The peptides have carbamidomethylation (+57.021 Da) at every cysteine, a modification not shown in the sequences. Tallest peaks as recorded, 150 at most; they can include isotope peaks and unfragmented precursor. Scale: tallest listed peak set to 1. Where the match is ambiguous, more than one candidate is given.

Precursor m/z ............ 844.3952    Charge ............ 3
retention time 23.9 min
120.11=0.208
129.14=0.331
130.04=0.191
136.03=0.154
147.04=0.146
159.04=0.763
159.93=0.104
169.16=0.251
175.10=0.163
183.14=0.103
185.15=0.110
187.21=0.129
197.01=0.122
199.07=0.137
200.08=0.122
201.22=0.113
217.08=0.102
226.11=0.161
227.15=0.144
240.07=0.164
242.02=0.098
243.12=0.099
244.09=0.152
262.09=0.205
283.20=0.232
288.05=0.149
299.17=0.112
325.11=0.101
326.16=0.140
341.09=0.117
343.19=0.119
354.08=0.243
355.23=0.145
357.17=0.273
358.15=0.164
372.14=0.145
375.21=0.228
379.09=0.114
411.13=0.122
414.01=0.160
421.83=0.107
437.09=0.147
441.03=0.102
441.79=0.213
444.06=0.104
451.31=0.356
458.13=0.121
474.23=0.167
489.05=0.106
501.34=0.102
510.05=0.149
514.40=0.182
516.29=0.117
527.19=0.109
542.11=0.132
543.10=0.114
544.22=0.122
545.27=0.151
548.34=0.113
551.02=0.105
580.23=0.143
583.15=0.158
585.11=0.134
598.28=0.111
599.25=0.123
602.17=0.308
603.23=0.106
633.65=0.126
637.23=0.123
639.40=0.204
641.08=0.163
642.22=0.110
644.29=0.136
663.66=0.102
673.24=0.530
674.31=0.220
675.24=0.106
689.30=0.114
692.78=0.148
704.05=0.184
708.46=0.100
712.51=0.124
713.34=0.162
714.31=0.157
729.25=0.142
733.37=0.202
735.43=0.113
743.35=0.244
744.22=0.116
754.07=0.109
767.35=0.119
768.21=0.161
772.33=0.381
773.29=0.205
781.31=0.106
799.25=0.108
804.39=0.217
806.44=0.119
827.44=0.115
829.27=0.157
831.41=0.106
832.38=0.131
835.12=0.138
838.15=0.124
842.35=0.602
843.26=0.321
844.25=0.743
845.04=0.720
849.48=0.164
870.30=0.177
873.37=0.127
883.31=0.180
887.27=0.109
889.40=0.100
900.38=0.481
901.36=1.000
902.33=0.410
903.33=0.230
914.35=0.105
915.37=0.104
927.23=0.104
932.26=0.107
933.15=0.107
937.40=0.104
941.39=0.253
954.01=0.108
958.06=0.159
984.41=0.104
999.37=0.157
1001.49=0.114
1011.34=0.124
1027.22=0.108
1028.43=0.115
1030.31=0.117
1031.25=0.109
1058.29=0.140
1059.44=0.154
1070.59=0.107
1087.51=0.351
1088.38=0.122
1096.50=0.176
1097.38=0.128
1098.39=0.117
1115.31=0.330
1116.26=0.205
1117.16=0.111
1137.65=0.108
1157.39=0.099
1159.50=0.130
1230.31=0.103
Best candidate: EFHLNSAAASEN[Deamidated]GDWPASTSTPIK
Conf.: probable
Other contenders: none in contention
Elemental formula: C110H163N29O40
Calculated monoisotopic mass: 2530.1612 Da
Precursor mass error: +1.0 ppm
Intensity explained: 25%
Bond coverage: 14 of 23
Taxon: Drosophila melanogaster
Peak identities: y1 (147.04) | y3 (357.17) | y5 (545.27) | y7 (733.37) | y8 (804.39) | y9 (901.36) | y9++ (451.31) | y10 (1087.51) | y16++ (831.41) | y21++ (1059.44) | b4 (527.19) | b7 (799.25) | b8 (870.30) | b9 (941.39) | b10 (1028.43) | b11 (1157.39) | b17++ (900.38) | y1-H2O (129.14) | y2-NH3 (243.12) | b7-H2O (781.31) | a8 (842.35) | imm F (120.11) | imm W (159.04) | y10 13C (1088.38)

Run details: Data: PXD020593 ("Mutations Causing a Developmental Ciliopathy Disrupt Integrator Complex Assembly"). Organisms in this study: Drosophila melanogaster and Homo sapiens. The sample: strain: S2. Digest: trypsin. Instrument for these spectra: Orbitrap Fusion. Fragment m/z values are accurate only to about 0.5.